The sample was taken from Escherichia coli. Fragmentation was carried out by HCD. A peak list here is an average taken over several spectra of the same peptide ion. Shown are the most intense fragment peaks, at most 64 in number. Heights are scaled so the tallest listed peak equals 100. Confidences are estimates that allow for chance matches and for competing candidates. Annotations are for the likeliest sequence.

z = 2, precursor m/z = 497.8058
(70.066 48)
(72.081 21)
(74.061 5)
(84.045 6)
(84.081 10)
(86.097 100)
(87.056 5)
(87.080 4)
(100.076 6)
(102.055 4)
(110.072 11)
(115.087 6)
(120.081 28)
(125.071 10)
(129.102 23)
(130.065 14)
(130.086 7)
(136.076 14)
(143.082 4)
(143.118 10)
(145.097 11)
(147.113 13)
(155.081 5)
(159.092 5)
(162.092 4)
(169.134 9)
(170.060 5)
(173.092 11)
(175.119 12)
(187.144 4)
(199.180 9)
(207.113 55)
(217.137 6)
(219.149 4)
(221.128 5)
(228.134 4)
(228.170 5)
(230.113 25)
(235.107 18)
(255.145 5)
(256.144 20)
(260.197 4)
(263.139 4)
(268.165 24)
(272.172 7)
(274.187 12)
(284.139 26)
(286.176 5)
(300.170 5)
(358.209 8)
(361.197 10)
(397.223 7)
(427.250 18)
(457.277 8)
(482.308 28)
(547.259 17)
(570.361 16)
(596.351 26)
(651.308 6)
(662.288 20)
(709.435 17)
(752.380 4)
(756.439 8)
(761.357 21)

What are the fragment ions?
y1	175.12
y2	272.17
y4	482.31
y5	596.35
y6	709.44
b2	173.09
b3	286.18
y2-NH3	255.15
b2-H2O	155.08
b3-H2O	268.17
a2	145.10
immonium P	70.07
immonium T	74.06
immonium L/I	86.10
immonium N	87.06

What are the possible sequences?
ATIINPLPR
Certainty: 99%

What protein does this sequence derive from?
Fosmidomycin resistance protein (fsr, P52067), residues 214 to 222.

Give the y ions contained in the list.
y1, y2, y4, y5 and y6.

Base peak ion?
The identity of the m/z 86.097 peak is immonium L/I: the immonium ion of leucine or isoleucine.

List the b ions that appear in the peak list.
b2 and b3.